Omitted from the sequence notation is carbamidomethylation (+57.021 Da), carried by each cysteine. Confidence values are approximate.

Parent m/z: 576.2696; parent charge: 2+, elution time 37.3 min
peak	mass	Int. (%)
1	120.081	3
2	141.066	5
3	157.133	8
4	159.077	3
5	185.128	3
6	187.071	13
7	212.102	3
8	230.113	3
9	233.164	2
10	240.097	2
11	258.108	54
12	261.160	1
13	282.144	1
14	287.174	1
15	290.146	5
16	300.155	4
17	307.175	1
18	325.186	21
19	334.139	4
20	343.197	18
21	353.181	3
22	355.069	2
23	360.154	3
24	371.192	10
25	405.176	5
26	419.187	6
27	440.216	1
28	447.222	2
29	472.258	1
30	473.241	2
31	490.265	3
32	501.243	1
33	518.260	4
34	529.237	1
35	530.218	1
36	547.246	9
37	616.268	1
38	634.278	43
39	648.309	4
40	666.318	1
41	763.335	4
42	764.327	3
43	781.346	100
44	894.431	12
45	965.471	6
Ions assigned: y(2) +RD at 290.146 | y(3) +E at 419.187 | y(4) +Q at 547.246 | y(5) +S at 634.278 | y(6) +F at 781.346 | y(7) +I at 894.431 | y(8) +A at 965.471 | b(2) +AD at 187.071 | b(3) +A at 258.108 | b(4) +I at 371.192 | b(5) +F at 518.260 | y(4)-H2O at 529.237 | y(4)-NH3 at 530.218 | y(5)-H2O at 616.268 | y(6)-H2O at 763.335 | y(6)-NH3 at 764.327 | b(3)-H2O at 240.097 | b(4)-H2O at 353.181 | b(9)-NH3²⁺ at 501.243 | a(2) at 159.077 | a(3) at 230.113 | a(4) at 343.197 | a(5) at 490.265 | internal-AI-CO at 157.133 | internal-AI at 185.128 | internal-IF-CO at 233.164 | internal-IF at 261.160 | internal-DAI at 300.155 | internal-DAIF at 447.222 | F immonium at 120.081
What it could be:
* ADAIFSQERD: almost certain
Mods: none
Calculated monoisotopic mass: 1150.5255 Da
Intensity explained: 86%
Protein match: Aryl hydrocarbon receptor nuclear translocator 2 (ARNT2, Q9HBZ2)
Residues: 483-492
Protein's organism: Homo sapiens
Neutral mass: 1150.525 Da
Residues whose order the peaks leave open: A1-D2, R9-D10

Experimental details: Source species: Homo sapiens. The fragments were produced by HCD.